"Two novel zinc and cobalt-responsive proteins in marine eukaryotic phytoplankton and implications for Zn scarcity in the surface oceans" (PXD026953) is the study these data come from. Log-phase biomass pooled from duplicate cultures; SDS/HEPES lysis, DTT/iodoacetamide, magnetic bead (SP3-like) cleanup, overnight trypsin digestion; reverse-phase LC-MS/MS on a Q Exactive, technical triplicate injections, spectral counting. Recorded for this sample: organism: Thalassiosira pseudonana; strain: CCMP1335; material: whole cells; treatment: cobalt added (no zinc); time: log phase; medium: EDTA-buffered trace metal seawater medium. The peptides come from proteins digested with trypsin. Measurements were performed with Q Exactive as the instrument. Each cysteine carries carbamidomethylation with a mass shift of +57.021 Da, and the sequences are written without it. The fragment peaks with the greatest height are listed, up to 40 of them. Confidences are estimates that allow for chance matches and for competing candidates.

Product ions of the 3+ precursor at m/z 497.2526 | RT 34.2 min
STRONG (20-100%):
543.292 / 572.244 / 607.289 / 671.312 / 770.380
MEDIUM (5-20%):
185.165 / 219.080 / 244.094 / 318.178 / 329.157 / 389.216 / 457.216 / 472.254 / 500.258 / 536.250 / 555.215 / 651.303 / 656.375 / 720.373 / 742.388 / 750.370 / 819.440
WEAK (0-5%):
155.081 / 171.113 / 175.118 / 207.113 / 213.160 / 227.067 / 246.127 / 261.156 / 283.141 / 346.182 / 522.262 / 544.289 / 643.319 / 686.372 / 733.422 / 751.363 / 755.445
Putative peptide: RGDQDVVIAM(ox)AGNK, 99%
Modified residues: oxidation on M10
Molecular formula: C60H104N20O22S
Theoretical neutral mass: 1488.7355 Da
Bond coverage: 10 of 13
Protein match: Canine-like rab-type small G protein (THAPSDRAFT_261381, B8BUG2)
Position in protein: 108-121
Observed mass: 1488.736 Da
Order not fixed by the main ion series: R1-D3, N13-K14
Peaks accounted for:
| m/z | ion |
|---|---|
| 185.165 | int. VI-CO |
| 213.160 | int. VI |
| 219.080 | int. AM(ox) |
| 244.094 | int. DQ |
| 261.156 | y2 |
| 318.178 | y3 |
| 329.157 | b3 |
| 389.216 | y4 |
| 457.216 | b4 |
| 472.254 | y5-CH4SO |
| 536.250 | y5 |
| 543.292 | y6-CH4SO |
| 555.215 | b5-NH3 |
| 572.244 | b5 |
| 607.289 | y6 |
| 643.319 | a6 |
| 656.375 | y7-CH4SO |
| 671.312 | b6 |
| 720.373 | y7 |
| 742.388 | a7 |
| 755.445 | y8-CH4SO |
| 770.380 | b7 |
| 819.440 | y8 |